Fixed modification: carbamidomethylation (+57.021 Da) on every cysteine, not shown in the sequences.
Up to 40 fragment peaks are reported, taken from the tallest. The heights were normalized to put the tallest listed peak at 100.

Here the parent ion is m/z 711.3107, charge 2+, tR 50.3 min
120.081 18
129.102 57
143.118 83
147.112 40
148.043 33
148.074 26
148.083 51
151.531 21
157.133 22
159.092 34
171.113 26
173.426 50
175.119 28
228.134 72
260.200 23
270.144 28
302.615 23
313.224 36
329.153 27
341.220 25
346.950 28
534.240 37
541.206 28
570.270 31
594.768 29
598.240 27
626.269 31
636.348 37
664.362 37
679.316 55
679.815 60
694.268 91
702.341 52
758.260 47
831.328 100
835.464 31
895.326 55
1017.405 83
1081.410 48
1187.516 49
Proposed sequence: AVGIWHCGSCM[Oxidation]K, probability 99%
Mods: oxidation on M11 | Molecular formula: C59H92N18O17S3 | Precursor error: +1.3 ppm | Intensity explained: 67% | Protein's organism: Homo sapiens
Peak labels: 129.102 y1-H2O+, 143.118 a2+, 147.112 y1+, 159.092 imm(W), 171.113 b2+, 228.134 b3+, 313.224 a4+, 341.220 b4+, 534.240 y5-CH4SO+, 541.206 y4+, 598.240 y5+, 626.269 y10++, 664.362 b6+, 679.316 precursor-CH4SO++, 679.815 precursor-CH4SO++ 13C, 694.268 y6-CH4SO+, 758.260 y6+, 831.328 y7-CH4SO+, 895.326 y7+, 1017.405 y8-CH4SO+, 1081.410 y8+, 1187.516 y10-CH4SO+

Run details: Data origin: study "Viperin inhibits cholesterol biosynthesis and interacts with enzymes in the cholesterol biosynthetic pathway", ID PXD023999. Sample: Homo sapiens. Digest: trypsin. Spectra from Orbitrap Fusion, fragmentation method HCD.